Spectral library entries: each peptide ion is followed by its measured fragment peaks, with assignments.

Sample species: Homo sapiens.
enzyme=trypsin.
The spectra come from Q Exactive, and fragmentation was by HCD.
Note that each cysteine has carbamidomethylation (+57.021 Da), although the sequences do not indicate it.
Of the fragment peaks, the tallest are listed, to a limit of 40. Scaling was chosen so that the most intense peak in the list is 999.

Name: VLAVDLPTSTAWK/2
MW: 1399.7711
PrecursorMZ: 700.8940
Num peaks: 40
113.06 75
129.05 57
129.10 153 y1-18
130.09 43 y1-17
131.07 177
131.08 50
136.08 51
143.12 212 internal-AV-28
147.10 48
147.11 92 y1
149.08 120
157.13 73 internal-LA-28
159.09 113 immonium W
171.11 117 internal-AV
175.12 44
185.13 86 internal-LA
185.16 899 a2
201.13 43
205.11 50
213.16 999 b2
223.12 48
228.13 44
239.17 58
284.20 591 b3
286.14 218 internal-AVD
333.19 84 y2
399.22 92 internal-LAVD
404.23 74 y3
440.22 64
458.22 58
498.30 57 b5
512.31 64
592.31 95 y5
644.31 46 internal-PTSTAW
790.41 824 y7
903.49 269 y8
1018.52 474 y9
1117.60 216
1118.59 57
1188.63 342 y11
Confidence: secure, 99%

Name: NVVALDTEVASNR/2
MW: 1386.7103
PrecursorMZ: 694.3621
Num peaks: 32
127.09 94
141.10 106
143.12 40 internal-VA-28
169.10 123
171.11 91 internal-VA
171.15 26
175.12 51 y1
186.12 999 a2
204.05 35
214.12 670 b2
272.14 27 y2-17
295.17 29 b3-18
296.16 39 b3-17
298.17 31
313.19 295 b3
340.48 27
376.19 56 y3
384.22 110 b4
399.22 37 internal-VALD
447.23 81 y4
546.30 114 y5
637.88 24
675.34 83 y6
689.54 26
776.39 292 y7
873.41 42 y8-18
891.41 355 y8
1004.50 320 y9
1057.53 40 y10-18
1075.54 579 y10
1174.61 411 y11
1195.24 26
Confidence: secure, 99%